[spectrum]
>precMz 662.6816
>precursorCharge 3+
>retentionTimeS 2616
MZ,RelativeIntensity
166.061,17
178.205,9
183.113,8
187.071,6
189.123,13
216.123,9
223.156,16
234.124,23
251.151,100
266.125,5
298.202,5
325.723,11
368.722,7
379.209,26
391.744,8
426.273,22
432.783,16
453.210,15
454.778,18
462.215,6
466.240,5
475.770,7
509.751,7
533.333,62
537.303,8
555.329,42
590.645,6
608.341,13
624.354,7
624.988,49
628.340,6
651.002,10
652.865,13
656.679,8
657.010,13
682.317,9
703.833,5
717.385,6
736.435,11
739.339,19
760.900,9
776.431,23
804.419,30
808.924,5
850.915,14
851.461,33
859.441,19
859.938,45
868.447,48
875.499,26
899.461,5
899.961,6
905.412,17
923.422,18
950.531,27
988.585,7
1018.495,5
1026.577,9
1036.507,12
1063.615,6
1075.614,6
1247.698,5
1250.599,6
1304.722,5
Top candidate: LHQSSEGPSLVDKAKGYLG (confidence 0.99)
PTMs: none
Share of listed intensity explained: 65%
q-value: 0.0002
Taxon: Physcomitrium patens
Measured neutral mass: 1985.023 Da
Marked peaks: 189.12 (y2) | 537.30 (y5) | 608.34 (y6) | 736.44 (y7) | 368.72 (y7 2+) | 851.46 (y8) | 950.53 (y9) | 475.77 (y9 2+) | 1063.62 (y10) | 1247.70 (y12) | 624.35 (y12 2+) | 1304.72 (y13) | 652.87 (y13 2+) | 717.39 (y14 2+) | 760.90 (y15 2+) | 804.42 (y16 2+) | 868.45 (y17 2+) | 624.99 (y18 3+) | 251.15 (b2) | 379.21 (b3) | 466.24 (b4) | 682.32 (b6) | 739.34 (b7) | 923.42 (b9) | 462.22 (b9 2+) | 1036.51 (b10) | 1250.60 (b12) | 899.46 (b17 2+) | 859.44 (y17-H2O 2+) | 859.94 (y17-NH3 2+) | 905.41 (b9-H2O) | 453.21 (b9-H2O 2+) | 1018.50 (b10-H2O) | 509.75 (b10-H2O 2+) | 808.92 (b16-H2O 2+) | 223.16 (a2) | 656.68 (precursor-H2O 3+) | 657.01 (precursor-NH3 3+) | 187.07 (EG internal) | 266.13 (HQ internal) | 899.96 (b17 2+ isotope)

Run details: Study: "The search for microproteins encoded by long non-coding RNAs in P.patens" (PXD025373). Species of origin: Physcomitrium patens. Endogenous peptide extraction as described previously; LC-MS/MS on a Q Exactive HF. No protease digestion was performed before the peptides were measured. MS2 spectra: HCD, acquired on Q Exactive HF.